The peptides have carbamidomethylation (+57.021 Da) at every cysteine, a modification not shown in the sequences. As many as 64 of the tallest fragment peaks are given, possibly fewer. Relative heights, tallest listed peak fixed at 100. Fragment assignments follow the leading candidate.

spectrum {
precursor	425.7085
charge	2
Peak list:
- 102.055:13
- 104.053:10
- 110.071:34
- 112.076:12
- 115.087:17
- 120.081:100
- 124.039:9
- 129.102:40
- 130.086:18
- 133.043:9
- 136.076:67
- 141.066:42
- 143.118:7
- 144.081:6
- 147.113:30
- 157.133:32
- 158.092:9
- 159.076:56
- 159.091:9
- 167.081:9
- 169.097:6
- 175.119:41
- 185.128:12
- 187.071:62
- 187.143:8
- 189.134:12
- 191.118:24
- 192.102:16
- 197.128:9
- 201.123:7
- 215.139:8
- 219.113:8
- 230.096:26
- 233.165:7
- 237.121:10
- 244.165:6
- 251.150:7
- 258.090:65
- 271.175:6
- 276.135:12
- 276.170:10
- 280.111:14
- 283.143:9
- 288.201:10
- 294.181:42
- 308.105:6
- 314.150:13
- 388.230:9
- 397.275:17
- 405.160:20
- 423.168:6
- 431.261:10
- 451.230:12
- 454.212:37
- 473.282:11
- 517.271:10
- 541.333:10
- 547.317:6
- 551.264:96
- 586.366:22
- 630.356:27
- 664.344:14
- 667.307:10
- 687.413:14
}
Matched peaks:
  102.055 imm. E
  120.081 imm. F
  129.102 y1-H2O+
  130.086 y1-NH3+
  133.043 imm. C(cam)
  147.113 y1+
  159.076 a2+
  187.071 b2+
  276.135 y4++
  276.170 y2-H2O+
  294.181 y2+
  405.160 int. PCF
  454.212 y3+
  551.264 y4+
  664.344 y5+
Proposed peptides:
1. GEIPCFK - 99%
Chemical formula: C38H59N9O11S | Share of listed intensity explained: 42% | Bonds covered: 5 of 6 | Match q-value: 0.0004 | From protein: Adenosine 5'-monophosphoramidase HNT1 (NCU06876, Q7S3H7) | Position in protein: 73-79 | Measured neutral mass: 849.402 Da | Stretches of unproven order: G1-E2

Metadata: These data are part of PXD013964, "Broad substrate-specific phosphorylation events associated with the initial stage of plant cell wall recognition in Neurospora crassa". The sample analysed here came from Neurospora crassa. Sample conditions: strain: FGSC 2489; genotype: wild type; medium: Vogel's salts, pre-grown on 2% sucrose; treatment: glucomannodextrins; dose: 2 mM; time: 2 minute. Proteins were proteolysed with trypsin. The measurements were made on Q Exactive.